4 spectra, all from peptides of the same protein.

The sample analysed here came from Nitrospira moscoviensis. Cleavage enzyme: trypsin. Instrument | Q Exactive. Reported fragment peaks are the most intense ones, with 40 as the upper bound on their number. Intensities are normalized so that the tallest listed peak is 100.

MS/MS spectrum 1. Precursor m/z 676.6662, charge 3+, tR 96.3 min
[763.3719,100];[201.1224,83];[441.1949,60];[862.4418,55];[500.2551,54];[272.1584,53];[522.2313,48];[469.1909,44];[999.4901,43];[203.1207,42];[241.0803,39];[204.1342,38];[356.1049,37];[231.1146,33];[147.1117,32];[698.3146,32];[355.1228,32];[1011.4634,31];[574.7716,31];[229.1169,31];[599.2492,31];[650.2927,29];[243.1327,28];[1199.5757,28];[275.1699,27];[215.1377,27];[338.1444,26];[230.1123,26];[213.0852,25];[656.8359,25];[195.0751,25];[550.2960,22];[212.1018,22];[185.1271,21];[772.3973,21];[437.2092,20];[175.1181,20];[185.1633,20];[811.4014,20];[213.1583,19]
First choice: QEDIMVIAEHVLQSC(cam)AGK
Probability correct: 0.99
Interpreted peaks: y1 at 147.1117, y2 at 204.1342, y3 at 275.1699, y5 at 522.2313, y6 at 650.2927, y7 at 763.3719, y8 at 862.4418, y9 at 999.4901, y9++ at 500.2551, y11 at 1199.5757, y12++ at 656.8359, b2-NH3 at 241.0803, b3-H2O at 355.1228, b3-NH3 at 356.1049, b4-NH3 at 469.1909, b5-H2O at 599.2492, b6-H2O at 698.3146, b7-H2O at 811.4014, b9-H2O at 1011.4634, b10-H2O++ at 574.7716, a2 at 230.1123, internal IA at 185.1271, internal VI-CO at 185.1633, internal DI-CO at 201.1224, internal MV-CO at 203.1207, internal VI at 213.1583, internal DI at 229.1169, internal MV at 231.1146, internal AEH at 338.1444, internal AEHV at 437.2092

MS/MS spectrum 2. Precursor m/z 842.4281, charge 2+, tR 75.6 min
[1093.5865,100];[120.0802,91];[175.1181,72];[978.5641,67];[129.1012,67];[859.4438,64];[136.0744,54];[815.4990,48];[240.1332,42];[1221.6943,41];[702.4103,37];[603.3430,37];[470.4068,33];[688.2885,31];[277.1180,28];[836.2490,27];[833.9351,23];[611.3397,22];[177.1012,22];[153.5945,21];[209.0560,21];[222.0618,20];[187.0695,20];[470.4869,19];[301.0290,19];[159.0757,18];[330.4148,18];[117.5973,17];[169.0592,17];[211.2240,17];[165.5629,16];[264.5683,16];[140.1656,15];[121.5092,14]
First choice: EGFEKDYIVSVLER
Probability correct: 0.99
Interpreted peaks: y1 at 175.1181, y5 at 603.3430, y6 at 702.4103, y7 at 815.4990, y8 at 978.5641, y9 at 1093.5865, y10 at 1221.6943, y10++ at 611.3397, b2 at 187.0695, b2-H2O at 169.0592, b6-H2O at 688.2885, a2 at 159.0757, prec-NH3++ at 833.9351, internal FE at 277.1180, immonium F at 120.0802, immonium Y at 136.0744

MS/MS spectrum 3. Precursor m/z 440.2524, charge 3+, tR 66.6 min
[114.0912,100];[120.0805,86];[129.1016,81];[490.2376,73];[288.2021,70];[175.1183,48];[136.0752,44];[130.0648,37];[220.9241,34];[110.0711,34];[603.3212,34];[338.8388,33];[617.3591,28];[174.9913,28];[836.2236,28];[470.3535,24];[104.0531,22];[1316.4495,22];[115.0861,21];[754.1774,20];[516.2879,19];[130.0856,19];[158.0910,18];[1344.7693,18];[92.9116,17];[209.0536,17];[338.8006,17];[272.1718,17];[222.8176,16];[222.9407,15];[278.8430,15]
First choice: RAFDLVITDLR
Probability correct: 0.99
Interpreted peaks: y1 at 175.1183, y2 at 288.2021, y5 at 617.3591, b4 at 490.2376, b5 at 603.3212, y1-NH3 at 158.0910, immonium F at 120.0805

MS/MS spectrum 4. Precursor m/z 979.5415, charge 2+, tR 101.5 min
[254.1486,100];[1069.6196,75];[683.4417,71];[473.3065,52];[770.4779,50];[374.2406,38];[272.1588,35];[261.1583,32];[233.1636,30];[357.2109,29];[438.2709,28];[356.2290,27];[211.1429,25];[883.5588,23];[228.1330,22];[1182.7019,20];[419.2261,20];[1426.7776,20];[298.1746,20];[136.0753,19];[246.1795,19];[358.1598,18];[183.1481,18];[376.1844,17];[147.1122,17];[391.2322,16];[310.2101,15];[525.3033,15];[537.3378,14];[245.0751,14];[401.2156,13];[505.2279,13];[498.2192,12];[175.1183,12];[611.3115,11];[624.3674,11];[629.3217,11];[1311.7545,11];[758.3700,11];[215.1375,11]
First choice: GTLFLDEIGEISPIVQVK
Probability correct: 0.99
Interpreted peaks: y1 at 147.1122, y2 at 246.1795, y3 at 374.2406, y4 at 473.3065, y6 at 683.4417, y7 at 770.4779, y8 at 883.5588, y10 at 1069.6196, y11 at 1182.7019, y12 at 1311.7545, y13 at 1426.7776, b3 at 272.1588, b4 at 419.2261, y3-H2O at 356.2290, y3-NH3 at 357.2109, b3-H2O at 254.1486, b4-H2O at 401.2156, b6-H2O at 629.3217, b7-H2O at 758.3700, a4 at 391.2322, internal PI-CO at 183.1481, internal PI at 211.1429, internal TL at 215.1375, internal VQ at 228.1330, internal LF-CO at 233.1636, internal DE at 245.0751, internal LF at 261.1583, internal ISP at 298.1746, internal PIV at 310.2101, internal LDE at 358.1598, internal FLD at 376.1844, internal PIVQ at 438.2709, internal FLDE at 505.2279, internal PIVQV at 537.3378

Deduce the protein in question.
Sigma-54 dependent transcriptional regulator (NITMOv2_3630, A0A0K2GHD4).

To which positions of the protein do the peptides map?
RAFDLVITDLR (46-56), GTLFLDEIGEISPIVQVK (238-255), QEDIMVIAEHVLQSCAGK (319-336), EGFEKDYIVSVLER (429-442).

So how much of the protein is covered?
13% of the sequence (61 out of 482 residues).